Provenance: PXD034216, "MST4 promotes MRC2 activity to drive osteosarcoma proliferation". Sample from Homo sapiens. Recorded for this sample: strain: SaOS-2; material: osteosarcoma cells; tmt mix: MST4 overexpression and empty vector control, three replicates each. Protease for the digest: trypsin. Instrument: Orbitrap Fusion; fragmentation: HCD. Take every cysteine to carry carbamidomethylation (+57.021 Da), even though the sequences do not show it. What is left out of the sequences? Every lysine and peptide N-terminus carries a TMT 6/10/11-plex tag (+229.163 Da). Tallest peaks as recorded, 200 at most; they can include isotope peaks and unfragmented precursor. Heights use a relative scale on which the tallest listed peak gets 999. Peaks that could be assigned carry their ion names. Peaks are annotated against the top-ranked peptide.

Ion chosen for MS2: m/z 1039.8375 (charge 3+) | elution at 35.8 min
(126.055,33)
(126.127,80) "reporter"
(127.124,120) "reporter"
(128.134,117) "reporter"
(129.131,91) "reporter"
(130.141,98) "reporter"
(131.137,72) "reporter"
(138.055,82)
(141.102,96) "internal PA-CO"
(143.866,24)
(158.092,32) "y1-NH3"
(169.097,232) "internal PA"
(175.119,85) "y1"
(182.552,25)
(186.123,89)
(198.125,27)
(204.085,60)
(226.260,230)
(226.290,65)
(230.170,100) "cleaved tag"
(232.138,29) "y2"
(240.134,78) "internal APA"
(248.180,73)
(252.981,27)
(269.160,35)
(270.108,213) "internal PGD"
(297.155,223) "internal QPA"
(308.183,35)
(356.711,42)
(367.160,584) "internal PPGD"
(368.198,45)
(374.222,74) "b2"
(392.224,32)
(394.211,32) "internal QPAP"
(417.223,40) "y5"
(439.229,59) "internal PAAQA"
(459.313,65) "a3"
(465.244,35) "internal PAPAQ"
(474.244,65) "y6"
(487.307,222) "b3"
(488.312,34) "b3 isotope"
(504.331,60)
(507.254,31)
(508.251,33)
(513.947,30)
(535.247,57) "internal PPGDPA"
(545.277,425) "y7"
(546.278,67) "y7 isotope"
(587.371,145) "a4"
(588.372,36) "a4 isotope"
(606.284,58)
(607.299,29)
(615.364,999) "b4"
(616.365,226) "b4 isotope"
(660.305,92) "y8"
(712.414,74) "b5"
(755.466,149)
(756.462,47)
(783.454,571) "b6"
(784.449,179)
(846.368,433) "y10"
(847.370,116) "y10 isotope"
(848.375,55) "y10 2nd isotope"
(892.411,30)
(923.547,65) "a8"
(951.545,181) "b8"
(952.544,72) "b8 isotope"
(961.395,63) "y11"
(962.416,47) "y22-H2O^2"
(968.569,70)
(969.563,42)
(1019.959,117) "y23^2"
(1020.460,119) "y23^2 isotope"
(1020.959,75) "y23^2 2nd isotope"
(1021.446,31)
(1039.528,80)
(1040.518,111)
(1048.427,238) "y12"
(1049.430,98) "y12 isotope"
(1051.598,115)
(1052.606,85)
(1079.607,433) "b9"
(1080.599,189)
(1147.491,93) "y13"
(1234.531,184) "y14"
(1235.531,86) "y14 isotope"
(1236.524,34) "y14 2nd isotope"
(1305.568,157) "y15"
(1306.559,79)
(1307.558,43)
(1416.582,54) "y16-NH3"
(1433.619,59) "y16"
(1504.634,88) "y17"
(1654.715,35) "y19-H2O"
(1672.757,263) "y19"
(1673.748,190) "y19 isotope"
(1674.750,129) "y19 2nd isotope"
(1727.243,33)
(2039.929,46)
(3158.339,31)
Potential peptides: {"GSLQPAPAQPPGDPAAQASVSN(+0.98)GEDAGGGAGR": 0.99}
PTMs: deamidation on N22
Formula: C126[13C]4H206N39[15N]O49
Error: -1.8 ppm
Intensity explained: 78%
Cleavages seen: 22 of 31
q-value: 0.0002
From protein: Ubiquitin domain-containing protein UBFD1 (UBFD1, O14562)
Location: 52-83
Measured neutral mass: 3116.491 Da